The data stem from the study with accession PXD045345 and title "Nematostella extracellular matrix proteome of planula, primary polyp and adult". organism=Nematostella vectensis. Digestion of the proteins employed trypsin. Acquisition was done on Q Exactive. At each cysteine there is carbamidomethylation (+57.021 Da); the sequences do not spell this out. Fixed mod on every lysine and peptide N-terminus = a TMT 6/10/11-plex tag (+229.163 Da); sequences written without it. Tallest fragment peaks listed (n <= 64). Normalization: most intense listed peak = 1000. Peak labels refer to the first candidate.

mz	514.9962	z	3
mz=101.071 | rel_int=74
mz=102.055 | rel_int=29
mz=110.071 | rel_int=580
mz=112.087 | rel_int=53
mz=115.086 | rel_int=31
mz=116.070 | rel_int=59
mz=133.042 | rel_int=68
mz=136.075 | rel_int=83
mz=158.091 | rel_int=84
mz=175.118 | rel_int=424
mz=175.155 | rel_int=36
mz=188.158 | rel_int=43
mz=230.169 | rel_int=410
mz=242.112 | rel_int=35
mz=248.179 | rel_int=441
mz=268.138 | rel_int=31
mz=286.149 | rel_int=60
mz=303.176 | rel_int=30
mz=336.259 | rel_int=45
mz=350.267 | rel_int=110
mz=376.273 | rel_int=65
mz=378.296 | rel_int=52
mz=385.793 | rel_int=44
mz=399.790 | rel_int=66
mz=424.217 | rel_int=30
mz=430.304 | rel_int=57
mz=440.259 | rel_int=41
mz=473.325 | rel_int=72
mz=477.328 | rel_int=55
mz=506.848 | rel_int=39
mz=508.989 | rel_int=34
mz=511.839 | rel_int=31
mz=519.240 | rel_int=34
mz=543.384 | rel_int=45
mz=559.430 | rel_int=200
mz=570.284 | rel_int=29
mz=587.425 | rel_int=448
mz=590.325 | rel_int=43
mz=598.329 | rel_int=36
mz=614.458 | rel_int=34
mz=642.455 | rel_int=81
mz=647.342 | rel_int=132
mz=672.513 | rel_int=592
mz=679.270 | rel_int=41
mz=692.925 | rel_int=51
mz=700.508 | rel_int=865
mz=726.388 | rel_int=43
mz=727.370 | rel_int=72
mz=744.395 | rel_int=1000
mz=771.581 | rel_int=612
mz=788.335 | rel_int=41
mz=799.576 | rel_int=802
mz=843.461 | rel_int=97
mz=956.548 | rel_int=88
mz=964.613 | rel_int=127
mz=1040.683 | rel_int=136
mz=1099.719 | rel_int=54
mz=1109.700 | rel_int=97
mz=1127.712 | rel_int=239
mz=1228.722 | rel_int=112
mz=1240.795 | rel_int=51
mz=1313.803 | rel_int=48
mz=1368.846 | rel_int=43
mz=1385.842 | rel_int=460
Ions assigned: 175.118 y1, 303.176 y2, 590.325 y5, 647.342 y6, 744.395 y7, 843.461 y8, 956.548 y9, 587.425 b1, 700.508 b2, 799.576 b3, 477.328 b5++, 1040.683 b6, 1127.712 b7, 1240.795 b8, 1368.846 b9, 158.091 y1-NH3, 286.149 y2-NH3, 726.388 y7-H2O, 727.370 y7-NH3, 511.839 b6-H2O++, 1109.700 b7-H2O, 559.430 a1, 672.513 a2, 771.581 a3, 1099.719 a7, 508.989 precursor-H2O+++, 242.112 internal PGS, 570.284 internal PGSSLQ, 101.071 immonium Q, 112.087 immonium R-NH3, 230.169 whole tag
Likeliest peptide: KLVPGSSLQR, confident, 99%
Molecular formula: C63[13C]8H125N17[15N]2O18
Precursor error: +0.6 ppm
Explained intensity: 69%
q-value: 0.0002
Protein match: Fibrinogen C-terminal domain-containing protein (NEMVEDRAFT_v1g248548, A7T1U4)
Precursor neutral mass: 1541.967 Da